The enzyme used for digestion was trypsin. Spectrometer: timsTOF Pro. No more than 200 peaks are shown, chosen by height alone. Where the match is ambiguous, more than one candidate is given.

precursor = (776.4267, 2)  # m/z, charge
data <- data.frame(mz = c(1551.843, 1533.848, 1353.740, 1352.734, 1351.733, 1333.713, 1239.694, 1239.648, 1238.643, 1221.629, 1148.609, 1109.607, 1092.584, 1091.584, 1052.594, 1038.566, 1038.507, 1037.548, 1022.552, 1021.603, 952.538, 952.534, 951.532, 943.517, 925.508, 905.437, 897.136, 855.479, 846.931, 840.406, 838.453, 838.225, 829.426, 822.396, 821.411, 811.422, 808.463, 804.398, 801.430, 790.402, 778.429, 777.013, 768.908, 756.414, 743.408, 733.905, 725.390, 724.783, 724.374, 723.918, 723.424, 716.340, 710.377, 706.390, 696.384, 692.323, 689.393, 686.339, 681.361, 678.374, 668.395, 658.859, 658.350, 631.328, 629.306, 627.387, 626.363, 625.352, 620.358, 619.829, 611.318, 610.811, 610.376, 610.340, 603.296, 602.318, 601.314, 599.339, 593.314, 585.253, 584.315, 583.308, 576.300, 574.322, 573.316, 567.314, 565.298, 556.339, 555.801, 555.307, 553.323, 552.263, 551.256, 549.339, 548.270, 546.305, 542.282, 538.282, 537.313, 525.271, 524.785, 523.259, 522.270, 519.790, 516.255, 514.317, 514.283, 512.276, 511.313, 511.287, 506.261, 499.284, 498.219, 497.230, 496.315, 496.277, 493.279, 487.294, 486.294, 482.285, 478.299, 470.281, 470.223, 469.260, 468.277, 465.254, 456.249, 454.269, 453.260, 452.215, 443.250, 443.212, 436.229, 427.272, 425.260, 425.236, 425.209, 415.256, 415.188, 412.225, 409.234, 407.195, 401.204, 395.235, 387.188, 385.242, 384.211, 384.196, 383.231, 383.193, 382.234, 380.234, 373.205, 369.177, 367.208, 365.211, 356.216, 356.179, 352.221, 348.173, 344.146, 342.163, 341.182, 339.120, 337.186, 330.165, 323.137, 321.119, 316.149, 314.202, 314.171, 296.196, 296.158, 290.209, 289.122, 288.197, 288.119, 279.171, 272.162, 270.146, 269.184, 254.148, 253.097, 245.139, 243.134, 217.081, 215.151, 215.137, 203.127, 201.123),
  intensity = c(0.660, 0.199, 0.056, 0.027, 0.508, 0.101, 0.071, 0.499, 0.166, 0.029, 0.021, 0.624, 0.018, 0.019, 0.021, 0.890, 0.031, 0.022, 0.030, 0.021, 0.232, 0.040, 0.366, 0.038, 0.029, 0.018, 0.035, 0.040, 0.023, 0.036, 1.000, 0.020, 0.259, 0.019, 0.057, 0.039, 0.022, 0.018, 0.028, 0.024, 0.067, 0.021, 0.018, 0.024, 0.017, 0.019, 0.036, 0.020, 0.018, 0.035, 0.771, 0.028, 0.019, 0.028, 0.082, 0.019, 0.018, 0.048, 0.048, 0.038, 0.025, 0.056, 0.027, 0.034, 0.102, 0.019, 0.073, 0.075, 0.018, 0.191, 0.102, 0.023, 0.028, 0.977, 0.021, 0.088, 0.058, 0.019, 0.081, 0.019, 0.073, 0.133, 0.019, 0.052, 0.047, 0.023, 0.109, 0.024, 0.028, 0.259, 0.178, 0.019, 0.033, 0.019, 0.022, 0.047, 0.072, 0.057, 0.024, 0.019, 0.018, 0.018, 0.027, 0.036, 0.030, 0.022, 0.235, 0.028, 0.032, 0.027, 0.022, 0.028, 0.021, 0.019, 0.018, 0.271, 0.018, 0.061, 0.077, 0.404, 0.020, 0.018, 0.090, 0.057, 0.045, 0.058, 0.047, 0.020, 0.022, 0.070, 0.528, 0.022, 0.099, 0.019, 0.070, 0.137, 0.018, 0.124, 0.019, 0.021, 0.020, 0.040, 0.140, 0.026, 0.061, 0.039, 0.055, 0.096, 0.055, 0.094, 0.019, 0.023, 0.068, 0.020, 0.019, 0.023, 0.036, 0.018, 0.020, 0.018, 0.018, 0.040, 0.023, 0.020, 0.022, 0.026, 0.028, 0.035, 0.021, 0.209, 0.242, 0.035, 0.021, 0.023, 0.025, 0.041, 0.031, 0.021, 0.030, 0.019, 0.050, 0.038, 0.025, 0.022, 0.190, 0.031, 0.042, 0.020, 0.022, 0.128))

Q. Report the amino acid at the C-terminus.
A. Arginine (R)

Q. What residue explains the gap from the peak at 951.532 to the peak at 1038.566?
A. They sit 87.034 apart, and that matches serine (S) (residue mass 87.032).

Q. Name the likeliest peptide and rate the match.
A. SLLEASLDLGAGHLR
Reliability: 0.99

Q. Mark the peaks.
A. 838.453 -> y8, 610.340 -> y6, 1038.566 -> y10, 723.424 -> y7, 1551.843 -> precursor, 1109.607 -> y11, 443.250 -> b4, 1351.733 -> y13, 482.285 -> y4, 951.532 -> y9, 496.277 -> b5-H2O, 555.307 -> y11 2+, 829.426 -> b8, 314.171 -> internal LEA, 514.283 -> b5, 952.538 -> y9 isotope, 314.202 -> b3, 619.829 -> y12 2+, 243.134 -> internal LE, 553.323 -> y5, 1238.643 -> y12, 401.204 -> internal LEAS, 425.236 -> b4-H2O, 583.308 -> b6-H2O, 201.123 -> b2, 415.256 -> a4, 611.318 -> y12-NH3 2+, 1333.713 -> y13-H2O, 696.384 -> b7-H2O, 593.314 -> y6-NH3, 486.294 -> a5, 584.315 -> b6-H2O isotope, 425.260 -> y3, 387.188 -> internal ASLD, 601.314 -> b6, 465.254 -> y4-NH3, 821.411 -> y8-NH3, 546.305 -> y11-H2O 2+, 288.197 -> y2, 952.534 -> y9 isotope, 811.422 -> b8-H2O, 254.148 -> internal ASL-H2O, 356.216 -> internal LLE, 519.790 -> y10 2+, 296.196 -> b3-H2O, 288.119 -> internal EAS, 272.162 -> internal ASL, 1221.629 -> y12-NH3, 801.430 -> a8, 706.390 -> y7-NH3, 1352.734 -> y13 isotope, 610.811 -> y12-H2O 2+, 296.158 -> internal LEA-H2O, 316.149 -> internal SLD, 215.137 -> internal LE-CO, 1091.584 -> y11-H2O, 1092.584 -> y11-H2O isotope

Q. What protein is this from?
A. ABC-type spermidine/putrescine transport system, permease component II (CCNA_03238, A0A0H3CB62), residues 202 to 216.

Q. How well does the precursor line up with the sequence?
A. Calculation gives m/z 776.4281, hence an error of -1.8 ppm.

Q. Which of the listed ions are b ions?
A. b2, b3, b4, b5, b6 and b8.